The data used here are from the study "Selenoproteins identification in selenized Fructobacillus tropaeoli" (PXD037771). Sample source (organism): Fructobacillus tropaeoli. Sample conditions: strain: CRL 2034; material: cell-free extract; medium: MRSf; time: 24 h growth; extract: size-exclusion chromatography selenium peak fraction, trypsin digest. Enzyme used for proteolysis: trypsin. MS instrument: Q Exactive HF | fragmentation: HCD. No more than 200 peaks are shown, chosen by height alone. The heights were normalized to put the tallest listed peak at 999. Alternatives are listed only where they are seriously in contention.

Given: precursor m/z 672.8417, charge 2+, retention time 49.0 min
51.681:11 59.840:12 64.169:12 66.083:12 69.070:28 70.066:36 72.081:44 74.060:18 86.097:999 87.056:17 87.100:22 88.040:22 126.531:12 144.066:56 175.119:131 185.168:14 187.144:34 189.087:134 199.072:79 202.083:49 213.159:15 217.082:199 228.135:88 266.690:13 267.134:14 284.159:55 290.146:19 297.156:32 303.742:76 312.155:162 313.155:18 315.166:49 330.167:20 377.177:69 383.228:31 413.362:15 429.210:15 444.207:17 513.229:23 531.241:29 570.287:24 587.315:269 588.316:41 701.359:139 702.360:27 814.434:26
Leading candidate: DTINSLNPLSDR
Match confidence: 99%
Theoretical neutral mass: 1343.6681 Da
Matched intensity: 86%
Bonds covered: 9 of 11
Species: Fructobacillus tropaeoli
Peak identities:
| m/z | ion |
|---|---|
| 86.097 | imm(L/I) |
| 587.315 | y5 |
| 217.082 | b2 |
| 312.155 | b3-H2O |
| 701.359 | y6 |
| 189.087 | a2 |
| 175.119 | y1 |
| 228.135 | internal IN |
| 199.072 | b2-H2O |
| 377.177 | y3 |
| 315.166 | internal INS |
| 202.083 | internal NS |
| 588.316 | y5 isotope |
| 70.066 | imm(P) |
| 297.156 | internal INS-H2O |
| 531.241 | b5 |
| 702.360 | y6 isotope |
| 814.434 | y7 |
| 570.287 | y5-NH3 |
| 513.229 | b5-H2O |
| 87.100 | imm(L/I) isotope |
| 88.040 | a1 |
| 330.167 | b3 |
| 290.146 | y2 |
| 313.155 | b3-H2O isotope |
| 74.060 | imm(T) |
| 87.056 | imm(N) |
| 444.207 | b4 |
| 429.210 | internal NSLN |